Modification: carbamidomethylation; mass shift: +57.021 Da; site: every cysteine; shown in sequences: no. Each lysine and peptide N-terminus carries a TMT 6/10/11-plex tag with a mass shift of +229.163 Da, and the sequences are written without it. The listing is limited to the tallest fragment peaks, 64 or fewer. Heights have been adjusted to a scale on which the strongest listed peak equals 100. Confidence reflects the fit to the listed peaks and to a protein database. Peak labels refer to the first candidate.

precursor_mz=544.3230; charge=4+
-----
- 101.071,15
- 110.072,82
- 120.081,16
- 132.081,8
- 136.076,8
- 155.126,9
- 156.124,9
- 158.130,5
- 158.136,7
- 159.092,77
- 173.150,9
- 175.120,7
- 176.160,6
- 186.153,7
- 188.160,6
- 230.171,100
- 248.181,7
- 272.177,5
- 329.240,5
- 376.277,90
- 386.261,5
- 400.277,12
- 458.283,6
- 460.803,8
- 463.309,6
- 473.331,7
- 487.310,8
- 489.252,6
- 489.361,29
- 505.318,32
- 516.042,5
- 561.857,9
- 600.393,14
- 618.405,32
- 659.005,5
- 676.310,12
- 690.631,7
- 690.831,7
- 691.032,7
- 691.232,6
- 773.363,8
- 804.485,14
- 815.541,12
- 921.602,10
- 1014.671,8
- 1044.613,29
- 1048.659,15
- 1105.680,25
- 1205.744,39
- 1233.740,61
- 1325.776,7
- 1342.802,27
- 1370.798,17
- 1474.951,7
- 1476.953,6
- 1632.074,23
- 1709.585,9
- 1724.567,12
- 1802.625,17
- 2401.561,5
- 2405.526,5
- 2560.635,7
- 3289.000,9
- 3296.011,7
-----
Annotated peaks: y1 (376.277) | y2 (505.318) | y3 (618.405) | y4 (804.485) | b2 (400.277) | b4^2 (460.803) | b5 (1048.659) | b6 (1105.680) | b7 (1233.740) | b8 (1370.798) | y2-18 (487.310) | y3-18 (600.393) | a7 (1205.744) | a8 (1342.802) | Q immonium (101.071) | H immonium (110.072) | Y immonium (136.076) | W immonium (159.092) | cleaved tag (230.171)
Proposed sequence: GLYKQGQHWLEK
Probability correct: 0.99
Could also be: none found
Modified residues: only the fixed ones; Formula: C93[13C]12H163N22[15N]3O24; Mass error: +0.6 ppm; Intensity explained: 63%; Protein match: Signal peptidase complex catalytic subunit SEC11A (SEC11A, P67812); Organism: Homo sapiens

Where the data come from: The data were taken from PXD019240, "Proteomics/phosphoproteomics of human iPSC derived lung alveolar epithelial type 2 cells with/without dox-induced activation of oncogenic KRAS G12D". The sample material stems from Homo sapiens. Sample details: strain: iPSC line with NKX2-1 GFP and SFTPC tdTomato reporters; material: iPSC-derived alveolar epithelial type 2 cells; genotype: doxycycline-inducible KRAS G12D in AAVS1; extract: whole proteome; tmt mix: doxycycline vs vehicle. Proteolysis: trypsin. Instrument: Q Exactive HF-X. Peaks come from MaxQuant's processed lists, in which most multiply charged fragments are given as 1+.